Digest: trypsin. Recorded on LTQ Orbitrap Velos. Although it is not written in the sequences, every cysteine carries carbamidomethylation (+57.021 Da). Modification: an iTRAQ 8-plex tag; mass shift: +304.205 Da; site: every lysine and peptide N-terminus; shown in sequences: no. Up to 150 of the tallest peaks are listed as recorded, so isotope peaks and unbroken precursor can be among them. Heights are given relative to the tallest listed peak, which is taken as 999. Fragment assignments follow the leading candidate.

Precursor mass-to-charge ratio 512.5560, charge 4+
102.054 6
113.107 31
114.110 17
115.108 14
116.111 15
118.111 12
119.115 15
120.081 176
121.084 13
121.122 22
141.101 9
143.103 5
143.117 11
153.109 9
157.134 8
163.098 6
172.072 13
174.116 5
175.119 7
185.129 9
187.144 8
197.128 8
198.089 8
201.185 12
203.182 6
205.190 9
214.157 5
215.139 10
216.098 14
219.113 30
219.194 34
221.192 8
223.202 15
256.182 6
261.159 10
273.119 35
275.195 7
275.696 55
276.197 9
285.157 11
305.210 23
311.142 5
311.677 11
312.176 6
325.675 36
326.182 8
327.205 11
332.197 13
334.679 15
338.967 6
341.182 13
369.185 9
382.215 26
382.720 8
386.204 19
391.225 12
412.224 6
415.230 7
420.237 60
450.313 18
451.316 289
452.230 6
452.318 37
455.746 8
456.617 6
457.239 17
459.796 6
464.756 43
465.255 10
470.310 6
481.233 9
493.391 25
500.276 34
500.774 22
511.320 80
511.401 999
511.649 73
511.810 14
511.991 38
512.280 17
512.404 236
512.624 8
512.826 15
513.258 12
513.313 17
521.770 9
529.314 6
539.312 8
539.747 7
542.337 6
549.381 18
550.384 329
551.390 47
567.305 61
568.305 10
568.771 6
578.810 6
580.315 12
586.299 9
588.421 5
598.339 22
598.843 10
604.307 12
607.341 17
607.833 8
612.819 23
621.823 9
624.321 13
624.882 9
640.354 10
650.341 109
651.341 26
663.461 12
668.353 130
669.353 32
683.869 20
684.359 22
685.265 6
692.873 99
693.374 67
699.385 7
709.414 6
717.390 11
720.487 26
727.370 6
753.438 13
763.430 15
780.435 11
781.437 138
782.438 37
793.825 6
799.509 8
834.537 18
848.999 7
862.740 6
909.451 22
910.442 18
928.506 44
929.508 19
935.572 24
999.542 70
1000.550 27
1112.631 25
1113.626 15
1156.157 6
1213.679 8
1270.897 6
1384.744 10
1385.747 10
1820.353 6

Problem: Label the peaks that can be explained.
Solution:
451.316 y1 +K
550.384 y2 +V
275.696 y2^2
663.461 y3 +I
720.487 y4 +G
834.537 y5 +N
935.572 y6 +T
420.237 b1 +D
567.305 b2 +F
668.353 b3 +T
781.437 b4 +L
928.506 b5 +F
999.542 b6 +A
1112.631 b7 +L
1213.679 b8 +T
1384.744 b10 +NG
624.882 y9-H2O^2
650.341 b3-H2O
763.430 b4-H2O
539.312 a2
640.354 a3
753.438 a4
157.134 internal AL-CO
172.072 internal NG
185.129 internal AL
187.144 internal TL-CO
197.128 internal TL-H2O
215.139 internal TL
216.098 internal TN
219.113 internal FA
261.159 internal LF
273.119 internal TNG
285.157 internal NGI
332.197 internal LFA
386.204 internal LTNG
305.210 cleaved tag
113.107 reporter ion
114.110 reporter ion
115.108 reporter ion
116.111 reporter ion
118.111 reporter ion
119.115 reporter ion
121.122 reporter ion
276.197 y2^2+i
452.318 y1+i
551.390 y2+i
568.305 b2+i
651.341 b3-H2O+i
669.353 b3+i
782.438 b4+i
929.508 b5+i
1000.550 b6+i
1113.626 b7+i
1385.747 b10+i

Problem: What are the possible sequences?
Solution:
1. DFTLFALTNGIVK, very strong

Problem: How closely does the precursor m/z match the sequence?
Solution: Expected m/z 512.5566; deviation -1.3 ppm.

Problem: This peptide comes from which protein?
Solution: Large ribosomal subunit protein bL27c (rpl27, A0T0G4), residues 56 to 68.